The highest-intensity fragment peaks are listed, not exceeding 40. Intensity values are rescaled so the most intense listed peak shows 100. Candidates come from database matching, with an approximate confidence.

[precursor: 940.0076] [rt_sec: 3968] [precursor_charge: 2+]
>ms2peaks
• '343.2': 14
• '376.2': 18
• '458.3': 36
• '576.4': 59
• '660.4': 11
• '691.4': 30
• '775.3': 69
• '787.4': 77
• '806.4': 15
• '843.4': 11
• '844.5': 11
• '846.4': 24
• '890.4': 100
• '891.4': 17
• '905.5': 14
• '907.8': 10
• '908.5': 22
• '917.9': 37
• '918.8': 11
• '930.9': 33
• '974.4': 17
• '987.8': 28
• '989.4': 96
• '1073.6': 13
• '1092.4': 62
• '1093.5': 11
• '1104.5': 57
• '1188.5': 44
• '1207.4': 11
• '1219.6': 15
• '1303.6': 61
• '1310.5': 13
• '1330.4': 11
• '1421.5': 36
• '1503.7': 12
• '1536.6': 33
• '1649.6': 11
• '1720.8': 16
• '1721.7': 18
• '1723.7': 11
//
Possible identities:
* [TMT6plex]-TSLEDAQVDDSIK[TMT6plex]	secure
Modified residues: a TMT 6/10/11-plex tag on the N-terminus and a TMT 6/10/11-plex tag on K13; Share of listed intensity explained: 41%; Backbone bonds with an ion: 8 of 12; Source protein: Zinc finger protein 106 (ZNF106, Q9H2Y7); Protein's organism: Homo sapiens; Measured neutral mass: 1878.001 Da; Order not shown by the fragments: T1-E4, S11-I12
Fragment ions: b5 (775.3); b10 (1303.6); y3 (576.4); y8 (1104.5); b9 (1188.5); p-H2O 2+ (930.9); y4 (691.4); b6 (846.4); y1 (376.2); b7 (974.4); y9 (1219.6); y5 (806.4); y6 (905.5); b8 (1073.6); b12 (1503.7); b4 (660.4)

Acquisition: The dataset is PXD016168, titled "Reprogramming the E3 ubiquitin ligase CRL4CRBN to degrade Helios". Biological source: Homo sapiens. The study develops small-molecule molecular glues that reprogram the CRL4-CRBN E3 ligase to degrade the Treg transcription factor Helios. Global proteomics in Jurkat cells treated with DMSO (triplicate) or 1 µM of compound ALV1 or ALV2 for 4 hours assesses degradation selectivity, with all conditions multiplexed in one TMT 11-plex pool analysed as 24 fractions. Sample details: run type: fraction series; strain: Jurkat; material: cells; health: T-cell acute lymphoblastic leukemia cell line; time: 4 hours; tmt channels: vehicle (DMSO) x3, ALV1 1 µM, ALV2 1 µM; fraction: 6. The proteins underwent trypsin digestion. Acquisition details: instrument Orbitrap Fusion Lumos, fragmentation CID. Fragment masses are of low resolution, good to about 0.5 m/z.